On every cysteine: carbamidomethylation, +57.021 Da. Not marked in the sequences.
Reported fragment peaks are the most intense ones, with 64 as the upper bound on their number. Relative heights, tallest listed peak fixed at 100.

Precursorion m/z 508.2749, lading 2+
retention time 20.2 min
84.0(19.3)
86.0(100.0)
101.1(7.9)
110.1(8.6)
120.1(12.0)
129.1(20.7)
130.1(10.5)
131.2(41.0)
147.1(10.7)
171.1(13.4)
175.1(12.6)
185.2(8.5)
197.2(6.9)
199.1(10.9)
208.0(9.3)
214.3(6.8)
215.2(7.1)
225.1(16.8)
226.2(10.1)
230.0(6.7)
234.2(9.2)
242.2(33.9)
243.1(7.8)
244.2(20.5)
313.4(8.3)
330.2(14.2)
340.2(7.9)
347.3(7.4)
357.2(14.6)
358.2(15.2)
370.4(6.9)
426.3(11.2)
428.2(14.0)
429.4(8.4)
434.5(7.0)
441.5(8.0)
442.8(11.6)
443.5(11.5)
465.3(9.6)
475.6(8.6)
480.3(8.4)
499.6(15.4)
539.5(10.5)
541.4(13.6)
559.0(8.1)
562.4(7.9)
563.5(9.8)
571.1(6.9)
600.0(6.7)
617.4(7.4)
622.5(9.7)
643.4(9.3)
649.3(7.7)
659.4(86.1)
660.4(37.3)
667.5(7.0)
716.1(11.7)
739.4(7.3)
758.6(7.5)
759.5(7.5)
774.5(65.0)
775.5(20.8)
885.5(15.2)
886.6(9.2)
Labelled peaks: 147.1 (y1 +K) | 234.2 (y2 +S) | 347.3 (y3 +L) | 562.4 (y5 +SQ) | 659.4 (y6 +P) | 774.5 (y7 +D) | 242.2 (b2 +LQ) | 357.2 (b3 +D) | 541.4 (b5 +PS) | 129.1 (y1-H2O) | 885.5 (y8-NH3) | 225.1 (b2-NH3) | 340.2 (b3-NH3) | 214.3 (a2) | 426.3 (a4) | 330.2 (y3-NH3 or y6++) | 499.6 (parent-H2O++) | 660.4 (y6 13C) | 775.5 (y7 13C) | 886.6 (y8-NH3 13C)
Matches:
  LQDPSQLSK: firm
Mods: none
Chemical formula: C43H74N12O16
Intensity explained: 44%
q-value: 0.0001
Order not fixed by the main ion series: L1-Q2

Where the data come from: The sample is from Toxoplasma gondii. Proteolytic enzyme: trypsin. Acquisition was done on Orbitrap Eclipse. The fragment scans are low resolution (about ±0.5 m/z).